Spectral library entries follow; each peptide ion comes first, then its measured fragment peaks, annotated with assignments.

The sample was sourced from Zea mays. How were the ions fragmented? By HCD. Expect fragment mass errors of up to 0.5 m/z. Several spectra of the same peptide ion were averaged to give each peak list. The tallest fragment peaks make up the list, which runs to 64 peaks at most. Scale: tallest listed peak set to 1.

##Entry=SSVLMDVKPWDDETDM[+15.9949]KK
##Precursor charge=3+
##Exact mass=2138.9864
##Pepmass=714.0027
# Peak m/z	RA	Annotation
1282.5	0.157
1281.5	0.398	y10 iso1
1280.5	0.617	y10
1218.4	0.138
1217.5	0.200
1216.5	0.461
1199.6	0.201
1198.5	0.381
1197.6	0.179
1097.5	0.157
1026.4	0.211
1025.4	0.125
999.5	0.385
934.6	0.491
933.7	0.369	b16^2 or y15^2
902.1	0.209
897.4	0.223
896.4	0.243
878.4	0.270
877.5	0.583	y14^2
845.7	0.194
812.0	0.293	y13^2
754.4	0.198	y12^2
705.3	0.220
704.6	0.208
696.4	0.148
654.5	0.130
646.4	0.149
641.2	0.175	y10^2
640.6	0.150
589.9	0.140
534.3	0.173
533.2	0.219
523.5	0.127
500.2	0.142	b5-H2O
459.2	0.135
431.1	0.173
387.1	0.177	b4
375.2	0.170
360.1	0.348
346.0	0.139
343.1	0.152
312.1	0.184
274.2	0.368	b3
257.2	0.134
256.1	0.806	b3-H2O
247.1	0.201
229.1	0.394
228.1	0.257
217.0	0.135
214.1	0.130
213.1	0.215
201.1	0.411
187.1	0.236
185.2	0.367
175.0	0.366	b2
173.0	0.172
169.1	0.142
159.0	0.151	Imm-W
157.2	0.188
147.1	0.300	y1
136.1	0.147
130.1	0.146
129.1	1.000	y1-H2O
END
Certainty: 90%
Also possible: SSVLMDVKPW[+15.9949]DDETDMKK	10%

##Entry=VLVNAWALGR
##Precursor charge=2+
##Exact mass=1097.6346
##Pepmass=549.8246
# Peak m/z	RA	Annotation
1000.8	0.031	y9 iso1
999.6	0.085	y9
897.6	0.055
887.6	0.249	y8 iso1
886.6	0.866	y8
869.6	0.078	y8-NH3
853.6	0.061
798.5	0.033
788.5	0.211	y7 iso1
787.5	1.000	y7
770.5	0.069	y7-NH3
729.7	0.025
674.4	0.098	y6 iso1
673.5	0.372	y6
649.5	0.029
648.5	0.032
638.4	0.029
603.4	0.107	y5 iso1
602.4	0.479	y5
585.5	0.028	y5-NH3
584.4	0.026	y5-H2O
546.4	0.028
541.4	0.031
497.4	0.042	b5
480.2	0.038
471.4	0.024
454.3	0.031
452.4	0.025
443.3	0.049
426.4	0.090	b4
417.3	0.049	y4 iso1
416.3	0.293	y4
409.3	0.030	b4-NH3
398.3	0.072
381.2	0.047
372.3	0.048
345.2	0.079	y3
327.3	0.046	y3-H2O
312.3	0.035	b3
285.2	0.110
267.3	0.047
258.1	0.033
245.2	0.039
232.2	0.094	y2
217.2	0.044
215.1	0.046
214.2	0.119
213.2	0.607	b2
199.2	0.030
197.2	0.030
187.2	0.034
186.1	0.094
185.2	0.746	a2
175.1	0.102	y1
171.2	0.031
169.2	0.047
159.1	0.054	Imm-W
158.1	0.045	y1-NH3
157.2	0.032	y1-H2O
147.1	0.043
143.1	0.030
136.0	0.051
130.3	0.031
129.4	0.106
END
Certainty: 99%